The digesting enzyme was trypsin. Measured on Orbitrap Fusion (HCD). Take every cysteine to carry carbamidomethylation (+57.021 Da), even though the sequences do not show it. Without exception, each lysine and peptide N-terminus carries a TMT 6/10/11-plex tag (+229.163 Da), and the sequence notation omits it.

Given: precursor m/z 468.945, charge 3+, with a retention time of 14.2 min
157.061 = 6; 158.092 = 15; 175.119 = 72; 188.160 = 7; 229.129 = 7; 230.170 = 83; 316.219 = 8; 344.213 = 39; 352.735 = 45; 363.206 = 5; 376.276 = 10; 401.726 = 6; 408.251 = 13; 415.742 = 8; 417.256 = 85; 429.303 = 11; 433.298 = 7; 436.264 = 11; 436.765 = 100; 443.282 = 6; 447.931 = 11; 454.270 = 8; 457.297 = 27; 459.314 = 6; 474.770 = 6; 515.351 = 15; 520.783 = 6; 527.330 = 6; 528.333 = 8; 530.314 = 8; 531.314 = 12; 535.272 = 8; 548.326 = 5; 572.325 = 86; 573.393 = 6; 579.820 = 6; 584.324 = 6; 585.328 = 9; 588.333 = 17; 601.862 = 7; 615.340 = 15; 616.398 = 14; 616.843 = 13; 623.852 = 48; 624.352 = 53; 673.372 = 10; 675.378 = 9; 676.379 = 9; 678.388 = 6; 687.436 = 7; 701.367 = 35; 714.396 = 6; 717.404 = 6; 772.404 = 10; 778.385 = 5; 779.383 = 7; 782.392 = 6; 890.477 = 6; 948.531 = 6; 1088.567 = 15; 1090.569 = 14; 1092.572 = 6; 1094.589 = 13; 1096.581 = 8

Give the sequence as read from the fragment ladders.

The precursor is at m/z 468.945, its charge is 3+, and its neutral mass is 1403.813 Da.

b fragments, read from the N-terminus, starting with one proton (1.007):
b1 344.213: +343.206 = N with the terminal +229.16
b2 457.297: +113.084 = L/I
b3 572.325: +115.028 = D
b4 701.367: +129.042 = E
b5 772.404: +71.037 = A
Going from the last b ion to the whole peptide (MH+ minus water): 614.41 = a gap of unknown composition

From these steps alone: NLDEA[614.41]. Any L could be I.

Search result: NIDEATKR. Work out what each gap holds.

614.41 Da is TK[+229.1629]R, whose residues add up to 614.407.
Peptide mass: 1403.814 Da (calculated).

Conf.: high, 99%
Peak assignments:
* 158.092 = y1-17
* 175.119 = y1
* 230.170 = whole tag
* 316.219 = a1
* 344.213 = b1
* 352.735 = y4^2+
* 408.251 = y5-18^2+
* 417.256 = y5^2+
* 429.303 = a2
* 457.297 = b2
* 459.314 = internal TK
* 474.770 = y6^2+
* 515.351 = y2-17
* 531.314 = y7^2+
* 572.325 = b3
* 616.398 = y3-17
* 673.372 = a4
* 687.436 = y4-17
* 701.367 = b4
* 772.404 = b5
* 948.531 = y6